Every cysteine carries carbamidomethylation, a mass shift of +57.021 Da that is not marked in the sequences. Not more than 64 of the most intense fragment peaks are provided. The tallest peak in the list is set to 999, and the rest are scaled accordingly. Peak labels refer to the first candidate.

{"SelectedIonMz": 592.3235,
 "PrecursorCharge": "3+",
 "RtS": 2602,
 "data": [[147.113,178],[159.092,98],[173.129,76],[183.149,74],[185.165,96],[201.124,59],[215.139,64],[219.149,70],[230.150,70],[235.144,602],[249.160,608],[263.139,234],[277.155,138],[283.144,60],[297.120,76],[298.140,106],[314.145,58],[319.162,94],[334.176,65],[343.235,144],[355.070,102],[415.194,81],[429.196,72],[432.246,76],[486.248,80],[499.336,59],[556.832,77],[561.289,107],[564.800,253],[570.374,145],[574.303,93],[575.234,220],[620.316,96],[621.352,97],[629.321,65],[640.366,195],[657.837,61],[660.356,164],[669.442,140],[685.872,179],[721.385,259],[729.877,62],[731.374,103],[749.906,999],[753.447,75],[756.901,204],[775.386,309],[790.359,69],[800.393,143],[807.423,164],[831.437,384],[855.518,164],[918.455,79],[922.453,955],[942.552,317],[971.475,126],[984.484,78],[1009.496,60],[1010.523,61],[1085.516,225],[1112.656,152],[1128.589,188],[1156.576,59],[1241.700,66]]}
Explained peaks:
147.113,y1
343.235,y3
499.336,y4
570.374,y5
669.442,y6
855.518,y7
942.552,y8
1112.656,y10
556.832,y10++
1241.700,y11
621.352,y11++
685.872,y12++
749.906,y14++
831.437,y15++
277.155,b2
334.176,b3
249.160,a2
173.129,int(LS-CO)
201.124,int(LS)
429.196,int(EEGL)
159.092,Imm-W
First choice: LYGAEEGLSWVARPVK - near certain, 99%
Modifications: none
Explained intensity: 40%
Residues whose order the peaks leave open: G7-L8, P14-V15
Probable second peptide in the scan: VYFDVEIDGK (2+, m/z 592.80): b2 263.139, y3 319.162, y4 432.246, y5 561.289, y6 660.356, y7 775.386, y8 922.453, y9 1085.516

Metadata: The sample was sourced from Arabidopsis thaliana. Conditions of this sample: material: whole seedlings; time: 11 days old. Proteins were digested with trypsin. The instrument in this experiment was Orbitrap Fusion Lumos; ions were fragmented by HCD.